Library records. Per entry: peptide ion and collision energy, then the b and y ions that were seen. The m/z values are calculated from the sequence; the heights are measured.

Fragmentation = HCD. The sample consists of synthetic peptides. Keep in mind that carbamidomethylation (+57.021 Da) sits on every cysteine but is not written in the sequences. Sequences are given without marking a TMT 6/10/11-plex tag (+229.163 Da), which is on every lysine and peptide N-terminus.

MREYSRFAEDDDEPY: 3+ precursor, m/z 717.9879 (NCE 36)
{182.081, 9} = y1
{259.160, 3} = b2^2
{279.134, 100} = y2
{323.681, 2} = b3^2
{361.211, 2} = b1
{517.312, 2} = b2
{526.779, 8} = b6^2
{600.313, 2} = b7^2
{635.832, 3} = b8^2
{646.354, 2} = b3
{700.353, 10} = b9^2
{757.867, 31} = b10^2
{815.380, 28} = b11^2
{872.894, 78} = b12^2
{937.415, 17} = b13^2

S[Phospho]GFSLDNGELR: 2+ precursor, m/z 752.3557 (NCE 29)
{175.119, 38} = y1
{288.203, 71} = y2
{397.169, 34} = b1
{417.246, 3} = y3
{454.190, 2} = b2
{474.267, 19} = y4
{554.275, 2} = y10^2
{588.310, 100} = y5
{601.258, 12} = b3
{688.290, 2} = b4
{801.375, 3} = b5
{816.421, 5} = y7
{903.453, 11} = y8
{916.401, 25} = b6
{1030.444, 4} = b7
{1050.521, 4} = y9
{1087.466, 2} = b8
{1107.543, 22} = y10
{1216.508, 8} = b9
{1329.593, 2} = b10

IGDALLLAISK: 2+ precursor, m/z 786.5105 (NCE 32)
{343.254, 29} = b1
{376.276, 26} = y1
{400.276, 5} = b2
{463.308, 50} = y2
{515.303, 100} = b3
{576.392, 27} = y3
{586.340, 19} = b4
{647.429, 44} = y4
{699.424, 35} = b5
{760.513, 36} = y5
{812.508, 47} = b6
{873.597, 24} = y6
{925.592, 32} = b7
{986.681, 9} = y7
{996.629, 24} = b8
{1057.718, 34} = y8
{1109.713, 13} = b9
{1196.745, 4} = b10
{1229.767, 13} = y10

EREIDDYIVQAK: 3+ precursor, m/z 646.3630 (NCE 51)
{224.160, 1} = y2^2
{258.161, 31} = b2^2
{322.682, 27} = b3^2
{359.213, 24} = b1
{376.276, 54} = y1
{379.224, 5} = b4^2
{436.737, 71} = b5^2
{447.313, 50} = y2
{494.251, 100} = b6^2
{515.314, 11} = b2
{575.371, 16} = y3
{575.783, 4} = b7^2
{644.357, 11} = b3
{647.366, 1} = y9^2
{674.440, 9} = y4
{757.441, 5} = b4
{872.468, 32} = b5
{987.494, 51} = b6
{1150.558, 3} = b7

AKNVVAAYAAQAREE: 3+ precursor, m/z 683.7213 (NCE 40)
{148.060, 4} = y1
{277.103, 2} = y2
{301.207, 10} = b1
{329.736, 11} = b2^2
{386.758, 75} = b3^2
{433.204, 5} = y3
{436.292, 100} = b4^2
{485.826, 73} = b5^2
{504.241, 7} = y4
{521.345, 75} = b6^2
{556.863, 67} = b7^2
{632.300, 6} = y5
{638.395, 26} = b8^2
{658.465, 2} = b2
{673.913, 26} = b9^2
{703.337, 18} = y6
{709.432, 6} = b10^2
{772.508, 6} = b3
{774.374, 26} = y7
{808.980, 2} = b12^2
{871.577, 4} = b4
{874.978, 3} = y14^2
{937.437, 19} = y8
{970.645, 3} = b5
{1008.474, 19} = y9
{1041.682, 3} = b6
{1079.512, 34} = y10
{1112.719, 3} = b7
{1178.580, 15} = y11
{1277.648, 3} = y12
{1391.691, 2} = y13